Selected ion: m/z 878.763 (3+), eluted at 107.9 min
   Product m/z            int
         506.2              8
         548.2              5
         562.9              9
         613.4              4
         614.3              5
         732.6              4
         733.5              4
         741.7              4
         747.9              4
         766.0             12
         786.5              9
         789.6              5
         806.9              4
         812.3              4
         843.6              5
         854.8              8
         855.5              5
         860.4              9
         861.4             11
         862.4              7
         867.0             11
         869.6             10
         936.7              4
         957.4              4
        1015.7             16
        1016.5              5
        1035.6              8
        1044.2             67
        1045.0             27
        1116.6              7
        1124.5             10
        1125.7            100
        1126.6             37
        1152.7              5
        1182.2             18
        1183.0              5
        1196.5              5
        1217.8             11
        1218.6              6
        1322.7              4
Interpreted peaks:
548.2 → b5
789.6 → y14^2
812.3 → y22^3
936.7 → y16^2
1015.7 → y18^2
1044.2 → y19^2
1116.6 → y20-H2O^2
1125.7 → y20^2
1152.7 → b11-H2O
1182.2 → y21^2
1217.8 → y22^2
Sequences that fit:
#1 LSAIYGGTYMLDRPDATVVYEDGK (high)
Elemental formula: C117H180N28O39S; Cleavages seen: 7 of 23; Order not fixed by the main ion series: L1-S2, G7-T8, Y9-M10, L11-K24

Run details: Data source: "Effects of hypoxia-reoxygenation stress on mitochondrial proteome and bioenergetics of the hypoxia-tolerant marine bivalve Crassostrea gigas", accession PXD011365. Source species: Magallana gigas. Sample conditions: material: gill mitochondria; extract: phosphoprotein-enriched mitochondrial proteins. Protein cleavage by trypsin. The fragmentation method was CID. Low-resolution MS/MS; allow 0.5 m/z on fragment masses.